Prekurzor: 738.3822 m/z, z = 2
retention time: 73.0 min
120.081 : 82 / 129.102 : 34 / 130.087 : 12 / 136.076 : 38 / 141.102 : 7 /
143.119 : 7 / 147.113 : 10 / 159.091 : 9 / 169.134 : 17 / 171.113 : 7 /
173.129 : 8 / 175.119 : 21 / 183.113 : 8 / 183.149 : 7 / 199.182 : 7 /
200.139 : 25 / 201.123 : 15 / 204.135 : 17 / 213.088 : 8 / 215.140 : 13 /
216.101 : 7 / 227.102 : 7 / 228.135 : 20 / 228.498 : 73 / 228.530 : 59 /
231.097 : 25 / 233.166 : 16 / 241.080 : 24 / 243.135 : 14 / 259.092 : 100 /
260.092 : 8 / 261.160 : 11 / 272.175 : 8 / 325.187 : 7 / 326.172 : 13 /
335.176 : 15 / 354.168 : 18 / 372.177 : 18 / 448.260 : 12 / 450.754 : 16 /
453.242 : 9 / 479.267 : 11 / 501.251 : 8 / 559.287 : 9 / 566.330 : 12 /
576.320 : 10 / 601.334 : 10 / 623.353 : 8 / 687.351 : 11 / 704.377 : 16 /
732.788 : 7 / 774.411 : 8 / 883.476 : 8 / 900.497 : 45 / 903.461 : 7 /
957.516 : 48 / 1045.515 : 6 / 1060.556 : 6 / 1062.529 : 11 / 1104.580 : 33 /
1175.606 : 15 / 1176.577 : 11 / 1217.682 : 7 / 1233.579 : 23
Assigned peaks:
b2	259.092
F immonium	120.081
y8	957.516
y7	900.497
y1-H2O	129.102
y9	1104.580
internal-VQ-CO	200.139
a2	231.097
b2-H2O	241.080
internal-VQ	228.135
b3	372.177
b3-H2O	354.168
y7++	450.754
internal-IF-CO	233.166
y5	704.377
y2	335.176
internal-EI	243.135
internal-EI-CO	215.140
y3	448.260
internal-PVQQI	566.330
y1-NH3	130.087
y8++	479.267
y5-NH3	687.351
internal-IF	261.160
y4	576.320
y1	147.113
y4-NH3	559.287
y7-NH3	883.476
internal-PVQ	325.187
y10	1217.682
Suggested sequence: EEIFGPVQQIM[Carbamidomethyl]K
Conf.: 75%
Runners-up: nothing close

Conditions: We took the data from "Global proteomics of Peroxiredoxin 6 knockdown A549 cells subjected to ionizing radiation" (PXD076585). The sample derives from Homo sapiens. Experimental condition: strain: A549; material: cells. Proteolytic enzyme: trypsin. Acquisition: HCD on Orbitrap Exploris 480.